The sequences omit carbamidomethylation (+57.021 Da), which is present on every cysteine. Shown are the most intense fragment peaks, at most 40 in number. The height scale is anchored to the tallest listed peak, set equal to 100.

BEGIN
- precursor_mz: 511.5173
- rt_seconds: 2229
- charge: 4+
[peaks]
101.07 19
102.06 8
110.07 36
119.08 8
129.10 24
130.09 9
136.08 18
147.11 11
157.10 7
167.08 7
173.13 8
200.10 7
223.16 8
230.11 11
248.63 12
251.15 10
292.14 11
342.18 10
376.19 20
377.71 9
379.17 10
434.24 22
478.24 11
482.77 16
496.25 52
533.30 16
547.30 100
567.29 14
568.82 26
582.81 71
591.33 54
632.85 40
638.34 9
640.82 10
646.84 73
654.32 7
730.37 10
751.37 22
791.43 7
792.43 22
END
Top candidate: RGQQQRPLEAQPSAPGHSV
Confidence: confident
Calculated monoisotopic mass: 2042.0406 Da | Precursor error: -0.2 ppm | Explained intensity: 62% | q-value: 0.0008 | Source protein: Myocardin-related transcription factor B (MRTFB, Q9ULH7) | Position in protein: 596-614 | Organism: Homo sapiens | Neutral mass: 2042.040 Da
Peak annotations:
mz,ion
101.07,Q immonium
102.06,E immonium
110.07,H immonium
200.10,y4++
248.63,y5++
292.14,int(PGH)
342.18,y3
376.19,y8++
377.71,b6++
379.17,int(PGHS)
478.24,y5-H2O
482.77,b8++
496.25,y5
547.30,b9++
567.29,y6
582.81,b10++
638.34,b11-NH3++
646.84,b11++
654.32,y7
730.37,b13-NH3++
751.37,y8

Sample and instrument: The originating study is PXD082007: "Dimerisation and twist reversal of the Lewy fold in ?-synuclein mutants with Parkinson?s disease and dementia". Sample origin: Homo sapiens. The sample: material: brain; extract: sarkosyl-insoluble fraction; method: label-free LC-MS/MS, Q Exactive Plus. Proteins were cut into peptides with trypsin. Which fragmentation method? HCD.